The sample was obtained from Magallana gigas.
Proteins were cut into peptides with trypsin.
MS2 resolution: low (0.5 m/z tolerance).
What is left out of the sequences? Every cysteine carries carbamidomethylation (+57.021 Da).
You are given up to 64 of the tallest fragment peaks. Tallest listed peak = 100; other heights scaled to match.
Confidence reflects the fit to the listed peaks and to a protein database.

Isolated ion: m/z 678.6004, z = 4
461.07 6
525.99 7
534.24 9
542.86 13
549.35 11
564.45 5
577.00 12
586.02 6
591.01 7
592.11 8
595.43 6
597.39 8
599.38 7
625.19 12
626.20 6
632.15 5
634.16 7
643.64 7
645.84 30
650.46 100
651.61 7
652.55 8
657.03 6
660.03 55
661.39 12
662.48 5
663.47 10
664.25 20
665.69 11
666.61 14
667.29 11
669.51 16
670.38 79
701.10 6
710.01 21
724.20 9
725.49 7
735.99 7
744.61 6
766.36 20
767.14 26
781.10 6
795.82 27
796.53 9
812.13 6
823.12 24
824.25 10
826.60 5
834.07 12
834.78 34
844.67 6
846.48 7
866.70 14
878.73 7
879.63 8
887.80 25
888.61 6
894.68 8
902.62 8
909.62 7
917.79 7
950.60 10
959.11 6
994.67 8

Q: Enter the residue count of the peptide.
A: Peptide length = 24 residues.

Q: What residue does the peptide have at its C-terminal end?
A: Lysine, written K.

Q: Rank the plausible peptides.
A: NPDSRPTAVELLEHPFIAGYDNKK
Confidence in the match: confident, 99%
Other contenders: -

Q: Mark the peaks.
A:
| m/z | ion |
|---|---|
| 724.20 | y6 |
| 577.00 | y10++ |
| 710.01 | y12++ |
| 766.36 | y13++ |
| 823.12 | y14++ |
| 887.80 | y15++ |
| 625.19 | y16+++ |
| 866.70 | y23+++ |
| 534.24 | b10++ |
| 902.62 | b16++ |
| 959.11 | b17++ |
| 994.67 | b18++ |
| 667.29 | y5 or b6 |

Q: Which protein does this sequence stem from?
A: Serine/threonine-protein kinase 10 (CGI_10009786, K1PC81), residues 280 to 303; it is shared, with other genes numbering 2.